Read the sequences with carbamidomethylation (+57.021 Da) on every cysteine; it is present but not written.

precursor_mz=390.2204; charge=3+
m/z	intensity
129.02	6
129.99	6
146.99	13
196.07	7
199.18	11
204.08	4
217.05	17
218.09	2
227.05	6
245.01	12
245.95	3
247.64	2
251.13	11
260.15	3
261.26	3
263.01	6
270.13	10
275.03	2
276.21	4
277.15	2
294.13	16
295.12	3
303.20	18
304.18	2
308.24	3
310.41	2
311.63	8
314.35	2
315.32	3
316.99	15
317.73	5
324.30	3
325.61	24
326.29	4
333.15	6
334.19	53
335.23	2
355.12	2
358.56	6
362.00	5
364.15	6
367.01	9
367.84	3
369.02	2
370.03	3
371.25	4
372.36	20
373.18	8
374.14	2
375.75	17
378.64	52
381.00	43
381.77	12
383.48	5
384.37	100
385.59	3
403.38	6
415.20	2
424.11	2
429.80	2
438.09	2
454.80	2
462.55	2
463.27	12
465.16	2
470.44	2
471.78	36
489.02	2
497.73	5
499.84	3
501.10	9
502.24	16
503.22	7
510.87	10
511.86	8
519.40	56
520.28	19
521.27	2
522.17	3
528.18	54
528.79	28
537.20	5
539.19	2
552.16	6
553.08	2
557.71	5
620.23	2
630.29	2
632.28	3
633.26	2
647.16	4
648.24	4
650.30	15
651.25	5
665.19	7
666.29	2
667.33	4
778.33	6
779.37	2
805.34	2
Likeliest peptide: IIHTGQQPFK, 99%
Modifications: none
Molecular formula: C54H85N15O14
Calculated monoisotopic mass: 1167.6400 Da
Precursor mass error: -0.6 ppm
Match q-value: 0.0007
Precursor neutral mass: 1167.639 Da
Ions assigned: y1 (146.99) | a2 (199.18) | b2 (227.05) | y2 (294.13) | b6^2 (325.61) | b3 (364.15) | prec-18^3 (384.37) | b4 (465.16) | y8^2 (471.78) | y4-17 (502.24) | y4-17 isotope (503.22) | y4 (519.40) | y4 isotope (520.28) | b5 (522.17) | y9^2 (528.18) | b6 (650.30) | b6 isotope (651.25) | b7 (778.33) | b7 isotope (779.37) | y7 (805.34)

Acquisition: Sample details: run type: standard; material: synthetic tryptic peptide pool. Run on Orbitrap Fusion ETD, fragmented with CID. The fragment scans are low resolution (about ±0.5 m/z). Source: synthetic peptides.